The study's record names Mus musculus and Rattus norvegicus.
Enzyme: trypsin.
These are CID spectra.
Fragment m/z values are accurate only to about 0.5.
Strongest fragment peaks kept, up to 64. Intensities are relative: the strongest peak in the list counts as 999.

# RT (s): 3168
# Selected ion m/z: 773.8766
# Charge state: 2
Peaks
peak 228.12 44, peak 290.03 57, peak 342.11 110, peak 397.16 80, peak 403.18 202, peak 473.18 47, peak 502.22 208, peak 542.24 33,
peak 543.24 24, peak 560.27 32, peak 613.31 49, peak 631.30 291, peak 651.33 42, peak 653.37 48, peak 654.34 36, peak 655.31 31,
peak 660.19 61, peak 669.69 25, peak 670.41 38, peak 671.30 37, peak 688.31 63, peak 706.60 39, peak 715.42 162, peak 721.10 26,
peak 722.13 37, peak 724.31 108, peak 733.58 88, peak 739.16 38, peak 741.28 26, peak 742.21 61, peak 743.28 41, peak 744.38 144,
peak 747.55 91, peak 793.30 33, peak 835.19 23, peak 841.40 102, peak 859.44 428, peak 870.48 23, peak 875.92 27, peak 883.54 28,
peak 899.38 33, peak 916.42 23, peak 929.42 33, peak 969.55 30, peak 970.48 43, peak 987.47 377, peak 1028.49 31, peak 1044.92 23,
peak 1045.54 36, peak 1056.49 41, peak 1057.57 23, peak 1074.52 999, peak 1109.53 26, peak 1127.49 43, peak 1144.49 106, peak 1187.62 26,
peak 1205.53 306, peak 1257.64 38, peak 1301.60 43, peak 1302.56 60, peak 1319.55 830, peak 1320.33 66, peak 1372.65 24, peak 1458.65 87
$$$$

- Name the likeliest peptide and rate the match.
  - VQNMSQS(fo)IEVLDR	fairly confident

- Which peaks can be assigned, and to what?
  228.12 b2 | 290.03 y2 | 342.11 b3 | 403.18 y3 | 473.18 b4 | 502.22 y4 | 542.24 b5-18 | 560.27 b5 | 613.31 y5-18 | 631.30 y5 | 688.31 b6 | 715.42 y12-18^2 | 724.31 y12^2 | 744.38 y6 | 841.40 y7-18 | 859.44 y7 | 899.38 b8-17 | 916.42 b8 | 969.55 y8-18 | 970.48 y8-17 | 987.47 y8 | 1028.49 b9-17 | 1045.54 b9 | 1056.49 y9-18 | 1074.52 y9 | 1127.49 b10-17 | 1144.49 b10 | 1187.62 y10-18 | 1205.53 y10 | 1257.64 b11 | 1301.60 y11-18 | 1302.56 y11-17 | 1319.55 y11 | 1372.65 b12

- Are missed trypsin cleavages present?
  There are none.

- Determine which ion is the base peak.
  The peak at m/z 1074.52 is the ion y9, which here means the last 9 residues (SQSIEVLDR), charge 1+.

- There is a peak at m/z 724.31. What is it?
  The peak at m/z 724.31 is assigned to y12^2, which represents the last 12 residues (QNMSQSIEVLDR), charge 2+.

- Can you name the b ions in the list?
  b2, b3, b4, b5, b6, b8, b9, b10, b11 and b12.